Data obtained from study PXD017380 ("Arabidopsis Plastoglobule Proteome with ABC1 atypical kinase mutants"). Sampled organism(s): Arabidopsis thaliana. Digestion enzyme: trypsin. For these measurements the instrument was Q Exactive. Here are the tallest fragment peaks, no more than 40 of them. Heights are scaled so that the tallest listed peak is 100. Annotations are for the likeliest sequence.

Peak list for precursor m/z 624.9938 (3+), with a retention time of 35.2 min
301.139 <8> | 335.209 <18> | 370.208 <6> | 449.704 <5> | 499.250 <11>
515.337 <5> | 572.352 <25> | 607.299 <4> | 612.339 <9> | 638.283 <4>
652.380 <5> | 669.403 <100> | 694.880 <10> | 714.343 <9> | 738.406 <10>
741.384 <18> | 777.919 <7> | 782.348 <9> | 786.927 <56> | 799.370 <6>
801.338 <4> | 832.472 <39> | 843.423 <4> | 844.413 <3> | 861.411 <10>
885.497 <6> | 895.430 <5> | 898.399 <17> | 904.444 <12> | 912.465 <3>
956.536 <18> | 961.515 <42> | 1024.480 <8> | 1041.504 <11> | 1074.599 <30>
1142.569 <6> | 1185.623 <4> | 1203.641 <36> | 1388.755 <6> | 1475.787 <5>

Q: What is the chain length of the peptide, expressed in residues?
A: Residue count: 15.

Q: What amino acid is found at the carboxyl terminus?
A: R (arginine).

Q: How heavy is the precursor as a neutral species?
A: Mass (neutral) 1871.960 Da, computed as (m/z − 1.00728) × 3.

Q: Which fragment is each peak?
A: y(4) (515.337), y(5) +G (572.352), y(6) +P (669.403), y(6)^2 (335.209), y(7) +Y (832.472), y(8) +E (961.515), y(9) +I (1074.599), y(10) +E (1203.641), y(11) +K[+57.0215] (1388.755), y(11)^2 (694.880), y(12) +S (1475.787), y(12)^2 (738.406), y(13)^2 +P (786.927), b(6) (799.370), b(7) +I (912.465), b(8) +E (1041.504), y(6)-NH3 (652.380), y(10)-H2O (1185.623), y(13)-H2O^2 (777.919), b(6)-NH3 (782.348), b(7)-NH3 (895.430), b(8)-NH3 (1024.480), int. PSK[+57.0215] (370.208), int. PSK[+57.0215]E (499.250), int. PSK[+57.0215]EI (612.339), int. PSK[+57.0215]EIE (741.384)

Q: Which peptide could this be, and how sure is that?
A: WNPSK[+57.0215]EIEYPGQVLR
Certainty: very likely

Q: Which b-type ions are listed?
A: b6, b7 and b8.